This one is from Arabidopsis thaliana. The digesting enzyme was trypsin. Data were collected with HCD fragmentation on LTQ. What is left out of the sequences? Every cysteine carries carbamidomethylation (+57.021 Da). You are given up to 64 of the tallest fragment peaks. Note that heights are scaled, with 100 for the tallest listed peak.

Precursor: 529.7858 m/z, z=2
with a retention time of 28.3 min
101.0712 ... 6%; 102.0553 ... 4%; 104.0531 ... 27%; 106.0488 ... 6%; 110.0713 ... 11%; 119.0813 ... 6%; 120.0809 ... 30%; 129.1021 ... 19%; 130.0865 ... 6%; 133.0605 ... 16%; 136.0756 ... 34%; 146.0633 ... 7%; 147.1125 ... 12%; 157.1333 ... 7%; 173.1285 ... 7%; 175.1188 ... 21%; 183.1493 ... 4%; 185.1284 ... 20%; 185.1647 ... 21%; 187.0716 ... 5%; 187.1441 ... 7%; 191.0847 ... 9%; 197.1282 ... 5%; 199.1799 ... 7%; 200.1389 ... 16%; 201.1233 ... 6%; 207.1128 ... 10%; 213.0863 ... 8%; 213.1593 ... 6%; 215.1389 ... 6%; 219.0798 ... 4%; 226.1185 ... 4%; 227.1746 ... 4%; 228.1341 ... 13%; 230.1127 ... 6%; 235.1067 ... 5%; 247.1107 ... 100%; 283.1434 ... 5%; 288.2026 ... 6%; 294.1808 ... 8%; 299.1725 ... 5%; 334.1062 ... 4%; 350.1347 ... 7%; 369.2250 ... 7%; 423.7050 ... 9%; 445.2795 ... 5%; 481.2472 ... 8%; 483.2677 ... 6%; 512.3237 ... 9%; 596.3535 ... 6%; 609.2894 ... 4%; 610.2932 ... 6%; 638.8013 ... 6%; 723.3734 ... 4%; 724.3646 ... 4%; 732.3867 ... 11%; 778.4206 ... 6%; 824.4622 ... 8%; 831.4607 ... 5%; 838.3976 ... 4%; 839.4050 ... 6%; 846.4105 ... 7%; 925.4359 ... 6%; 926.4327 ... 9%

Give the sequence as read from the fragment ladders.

The 2+ precursor ion, m/z 529.7858, has neutral mass 1057.557 Da.

Reading the y ions from the C-terminus, with water plus a proton (19.018) as the start:
y1 175.1188: +156.1010 = R
y3 369.2250: +194.1062 = maybe P + P
y4 483.2677: +114.0427 = N
y5 596.3535: +113.0858 = L/I
y7 824.4622: +228.1087 = maybe D + L/I, or E + V, or M + P; order not shown
Going from the last y ion to the whole peptide (MH+): 234.10 = maybe A + Y, or F + S, or H + P; order not shown

b ions: N-terminus first, starting mass one proton (1.007):
b2 235.1067: +234.0994 = maybe A + Y, or F + S, or H + P; order not shown
b3 350.1347: +115.0280 = D

b 350.1347 plus y 596.3535 differs from the neutral mass plus two protons by 113.08 = L/I

That gives [234.0994 Da]DLLN[194.1062 Da]R; these steps do not settle the rest. Each L may be isoleucine.

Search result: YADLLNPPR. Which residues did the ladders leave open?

The gap of 234.0994 is YA, calculated 234.100.
The gap of 194.1062 is PP, calculated 194.106.
Whole peptide: calculated 1057.556 Da, measured 1057.557.

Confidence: confident
Identified fragments:
y1 175.1188
y3 369.2250
y4 483.2677
y5 596.3535
y7 824.4622
b2 235.1067
b3 350.1347
a2 207.1128
immonium Y 136.0756